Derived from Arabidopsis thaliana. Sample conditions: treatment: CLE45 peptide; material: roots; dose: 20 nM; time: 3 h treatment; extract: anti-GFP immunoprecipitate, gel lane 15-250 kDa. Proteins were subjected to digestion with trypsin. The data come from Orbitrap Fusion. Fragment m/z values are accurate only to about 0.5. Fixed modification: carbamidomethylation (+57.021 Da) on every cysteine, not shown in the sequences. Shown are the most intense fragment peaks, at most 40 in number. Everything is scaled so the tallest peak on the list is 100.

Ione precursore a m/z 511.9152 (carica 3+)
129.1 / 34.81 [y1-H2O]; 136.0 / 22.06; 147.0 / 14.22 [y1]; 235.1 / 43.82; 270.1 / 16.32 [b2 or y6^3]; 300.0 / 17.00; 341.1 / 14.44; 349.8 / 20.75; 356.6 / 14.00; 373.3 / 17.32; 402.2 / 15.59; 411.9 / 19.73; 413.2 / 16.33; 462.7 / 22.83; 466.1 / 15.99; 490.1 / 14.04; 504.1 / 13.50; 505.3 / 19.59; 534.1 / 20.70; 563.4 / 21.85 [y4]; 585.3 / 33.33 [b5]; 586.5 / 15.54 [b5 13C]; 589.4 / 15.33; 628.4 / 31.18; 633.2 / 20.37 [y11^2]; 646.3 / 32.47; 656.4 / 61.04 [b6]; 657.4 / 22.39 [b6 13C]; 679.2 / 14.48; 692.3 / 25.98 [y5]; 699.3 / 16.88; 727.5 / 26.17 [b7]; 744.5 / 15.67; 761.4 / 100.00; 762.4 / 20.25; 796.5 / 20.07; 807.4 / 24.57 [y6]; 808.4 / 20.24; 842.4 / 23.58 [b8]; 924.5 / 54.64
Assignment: LREGEAADEEMRK - tentative / IREGEAADEEMRK - tentative